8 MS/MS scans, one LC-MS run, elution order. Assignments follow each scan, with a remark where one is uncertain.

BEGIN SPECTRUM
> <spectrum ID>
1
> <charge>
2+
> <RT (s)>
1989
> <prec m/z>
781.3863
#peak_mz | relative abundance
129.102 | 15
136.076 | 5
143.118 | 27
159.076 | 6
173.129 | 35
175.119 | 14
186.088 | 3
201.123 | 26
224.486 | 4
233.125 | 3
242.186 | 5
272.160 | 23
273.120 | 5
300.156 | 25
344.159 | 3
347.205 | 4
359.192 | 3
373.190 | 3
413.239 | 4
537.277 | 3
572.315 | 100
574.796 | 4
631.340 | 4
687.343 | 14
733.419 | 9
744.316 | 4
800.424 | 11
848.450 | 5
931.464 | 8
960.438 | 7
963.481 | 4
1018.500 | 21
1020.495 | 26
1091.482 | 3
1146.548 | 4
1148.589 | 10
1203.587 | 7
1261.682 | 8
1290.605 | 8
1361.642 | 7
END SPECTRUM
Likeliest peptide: TVASGQSMLDPGATAR, high, 99%
Peak annotations:
ion	m/z
int AS	159.076
a2	173.129
y1	175.119
int GQ	186.088
b2	201.123
b3	272.160
int SGQ	273.120
int ASGQ	344.159
y3	347.205
b4	359.192
y6	572.315
y7	687.343
y8	800.424
y9	931.464
y10	1018.500
y11	1146.548
y12	1203.587
y13	1290.605
y14	1361.642

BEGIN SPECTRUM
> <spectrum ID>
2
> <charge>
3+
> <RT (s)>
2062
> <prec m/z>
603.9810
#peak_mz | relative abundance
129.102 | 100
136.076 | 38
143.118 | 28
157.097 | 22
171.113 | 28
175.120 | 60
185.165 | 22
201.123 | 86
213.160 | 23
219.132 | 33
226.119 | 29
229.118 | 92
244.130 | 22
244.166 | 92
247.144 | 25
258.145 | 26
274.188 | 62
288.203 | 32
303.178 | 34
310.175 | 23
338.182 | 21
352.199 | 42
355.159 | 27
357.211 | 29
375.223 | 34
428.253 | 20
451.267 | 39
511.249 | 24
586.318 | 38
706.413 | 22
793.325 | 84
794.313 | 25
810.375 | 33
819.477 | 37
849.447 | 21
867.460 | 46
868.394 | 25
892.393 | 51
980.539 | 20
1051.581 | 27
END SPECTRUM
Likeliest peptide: ITHVPTGIVVSC[Carbamidomethyl]QNER, low, 45% / LTHVPTGIVVSC[Carbamidomethyl]QNER, low, 45%
I/L variants: identical fragment masses.
Peak annotations (first sequence):
ion	m/z
y1	175.120
int THV	338.182
b3	352.199
b4	451.267
y6	793.325
b8	819.477
y7	892.393

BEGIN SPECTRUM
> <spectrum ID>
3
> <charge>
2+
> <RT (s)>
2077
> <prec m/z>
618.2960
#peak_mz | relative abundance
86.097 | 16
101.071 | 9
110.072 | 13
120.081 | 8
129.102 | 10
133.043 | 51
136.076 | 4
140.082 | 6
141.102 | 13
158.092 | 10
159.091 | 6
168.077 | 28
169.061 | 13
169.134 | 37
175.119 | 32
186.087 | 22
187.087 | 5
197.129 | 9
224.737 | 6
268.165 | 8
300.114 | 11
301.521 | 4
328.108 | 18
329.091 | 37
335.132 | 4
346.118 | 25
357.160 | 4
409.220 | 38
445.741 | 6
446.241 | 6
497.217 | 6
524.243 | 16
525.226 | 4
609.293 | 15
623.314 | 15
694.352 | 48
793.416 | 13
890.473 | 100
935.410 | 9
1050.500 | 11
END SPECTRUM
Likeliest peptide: QGC[Carbamidomethyl]PVAVDSFR, high, 99%
Peak annotations:
ion	m/z
a1	101.071
Imm-F	120.081
Imm-C(cam)	133.043
a2	158.092
b2-H2O	168.077
b2-NH3	169.061
int PV-CO	169.134
y1	175.119
b2	186.087
int PV	197.129
int PVA	268.165
b3-H2O	328.108
b3-NH3	329.091
b3	346.118
int C[Carbamidomethyl]PV	357.160
y3	409.220
y8²⁺	445.741
y8²⁺+i	446.241
y4	524.243
precursor-H2O²⁺	609.293
y5	623.314
y6	694.352
y7	793.416
y8	890.473
y9	1050.500

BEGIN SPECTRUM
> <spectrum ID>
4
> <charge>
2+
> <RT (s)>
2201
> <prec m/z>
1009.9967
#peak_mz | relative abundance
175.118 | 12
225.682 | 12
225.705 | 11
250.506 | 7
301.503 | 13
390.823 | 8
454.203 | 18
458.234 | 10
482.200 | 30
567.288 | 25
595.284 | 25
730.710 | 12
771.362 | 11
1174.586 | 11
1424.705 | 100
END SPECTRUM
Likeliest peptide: TENHLPSQLEVSPEAPDR, fairly high, 90%
Peak annotations:
ion	m/z
y1	175.118
a4	454.203
y4	458.234
b4	482.200
a5	567.288
b5	595.284
y7	771.362
y13	1424.705

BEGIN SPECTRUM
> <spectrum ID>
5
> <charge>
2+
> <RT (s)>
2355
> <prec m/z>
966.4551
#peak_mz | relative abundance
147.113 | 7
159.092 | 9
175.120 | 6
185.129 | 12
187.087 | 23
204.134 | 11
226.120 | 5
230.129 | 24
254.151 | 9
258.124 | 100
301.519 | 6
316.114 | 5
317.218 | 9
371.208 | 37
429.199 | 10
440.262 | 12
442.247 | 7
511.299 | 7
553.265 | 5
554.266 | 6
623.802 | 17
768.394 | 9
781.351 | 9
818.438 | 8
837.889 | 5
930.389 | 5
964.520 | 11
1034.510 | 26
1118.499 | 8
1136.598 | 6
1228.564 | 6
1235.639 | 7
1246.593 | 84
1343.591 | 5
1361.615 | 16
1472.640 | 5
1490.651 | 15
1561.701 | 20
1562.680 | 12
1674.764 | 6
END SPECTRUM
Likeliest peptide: AWLAEDPDSETRDELGK, high, 99%
Peak annotations:
ion	m/z
y1	147.113
Imm-W	159.092
int LA	185.129
y2	204.134
a2	230.129
b2	258.124
int AED	316.114
y3	317.218
b3	371.208
int LAED	429.199
b4	442.247
y11²⁺	623.802
y14²⁺	781.351
y7	818.438
y15²⁺	837.889
y9	1034.510
y11-H2O	1228.564
y11	1246.593
y12-H2O	1343.591
y12	1361.615
y13-H2O	1472.640
y13	1490.651
y14	1561.701
y15	1674.764

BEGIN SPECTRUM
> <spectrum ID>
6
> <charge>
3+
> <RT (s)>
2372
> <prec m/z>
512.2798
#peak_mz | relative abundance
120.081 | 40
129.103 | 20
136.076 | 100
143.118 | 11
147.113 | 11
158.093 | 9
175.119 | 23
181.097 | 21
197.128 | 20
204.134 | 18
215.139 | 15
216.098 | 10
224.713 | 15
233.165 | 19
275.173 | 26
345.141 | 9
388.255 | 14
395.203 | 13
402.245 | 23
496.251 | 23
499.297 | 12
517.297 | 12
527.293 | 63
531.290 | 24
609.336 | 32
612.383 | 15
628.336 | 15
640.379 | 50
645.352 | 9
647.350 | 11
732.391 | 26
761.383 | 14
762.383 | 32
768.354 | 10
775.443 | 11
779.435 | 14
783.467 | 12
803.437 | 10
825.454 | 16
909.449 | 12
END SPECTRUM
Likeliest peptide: GRLAELYSQELAGK, high, 99%
Peak annotations:
ion	m/z
y1-H2O	129.103
Imm-Y	136.076
y1	147.113
y2	204.134
int SQ	216.098
y3	275.173
int SQE	345.141
y4	388.255
y9-NH3²⁺	496.251
a5	499.297
y5	517.297
b5	527.293
a6	612.383
y6-NH3	628.336
b6	640.379
y6	645.352
y7	732.391
a7	775.443
b7	803.437

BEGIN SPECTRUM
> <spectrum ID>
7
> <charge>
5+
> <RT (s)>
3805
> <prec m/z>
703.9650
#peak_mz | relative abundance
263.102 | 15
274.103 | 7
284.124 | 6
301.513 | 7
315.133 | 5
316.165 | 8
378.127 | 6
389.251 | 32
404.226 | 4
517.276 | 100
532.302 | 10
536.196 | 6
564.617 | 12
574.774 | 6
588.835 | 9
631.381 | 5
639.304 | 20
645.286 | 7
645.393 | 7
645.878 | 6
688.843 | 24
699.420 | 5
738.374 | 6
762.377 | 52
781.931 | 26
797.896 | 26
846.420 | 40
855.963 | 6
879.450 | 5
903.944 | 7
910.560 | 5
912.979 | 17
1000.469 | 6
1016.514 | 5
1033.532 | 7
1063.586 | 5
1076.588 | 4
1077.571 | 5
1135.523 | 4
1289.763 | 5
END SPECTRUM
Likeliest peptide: IAKGEQVVTHLLSADFDPAFVEDPERFDITR, fairly high, 90%
Peak annotations:
ion	m/z
int DF	263.102
int SAD	274.103
int DPA	284.124
int PAF	316.165
int DFD	378.127
y3	389.251
y6²⁺	404.226
y8²⁺	517.276
b10²⁺	532.302
y14³⁺	564.617
b11²⁺	588.835
y10²⁺	639.304
y11²⁺	688.843
y12²⁺	762.377
b15²⁺	781.931
y13²⁺	797.896
y14²⁺	846.420
y15²⁺	903.944
b17²⁺	912.979
y8-NH3	1016.514
y8	1033.532
b10	1063.586
b12	1289.763

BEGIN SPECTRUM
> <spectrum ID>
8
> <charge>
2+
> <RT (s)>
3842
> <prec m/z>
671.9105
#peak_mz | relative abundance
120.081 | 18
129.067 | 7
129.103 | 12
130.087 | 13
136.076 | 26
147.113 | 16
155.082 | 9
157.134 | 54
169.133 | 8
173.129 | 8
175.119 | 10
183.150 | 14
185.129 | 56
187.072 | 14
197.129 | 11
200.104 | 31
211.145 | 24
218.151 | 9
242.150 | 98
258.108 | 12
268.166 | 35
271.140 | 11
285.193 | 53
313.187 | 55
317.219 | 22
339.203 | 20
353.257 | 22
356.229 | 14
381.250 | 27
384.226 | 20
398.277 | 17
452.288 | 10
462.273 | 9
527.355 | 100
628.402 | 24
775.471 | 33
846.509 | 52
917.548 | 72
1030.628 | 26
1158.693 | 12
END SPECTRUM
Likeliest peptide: LAGALAAFTPLGLK, high, 99%
Peak annotations:
ion	m/z
Imm-F	120.081
int AG	129.067
y1-H2O	129.103
y1-NH3	130.087
y1	147.113
a2	157.134
int PL-CO	183.150
b2	185.129
int AGA	200.104
int PL	211.145
b3	242.150
int PLG	268.166
a4	285.193
b4	313.187
y3	317.219
int PLGL	381.250
y5	527.355
y6	628.402
y7	775.471
y8	846.509
y9	917.548
y10	1030.628
y12	1158.693

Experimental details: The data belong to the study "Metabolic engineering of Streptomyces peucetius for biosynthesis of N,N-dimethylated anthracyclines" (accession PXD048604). The sample was sourced from Streptomyces peucetius subsp. caesius. enzyme=trypsin. MS2 spectra: HCD, acquired on Q Exactive HF.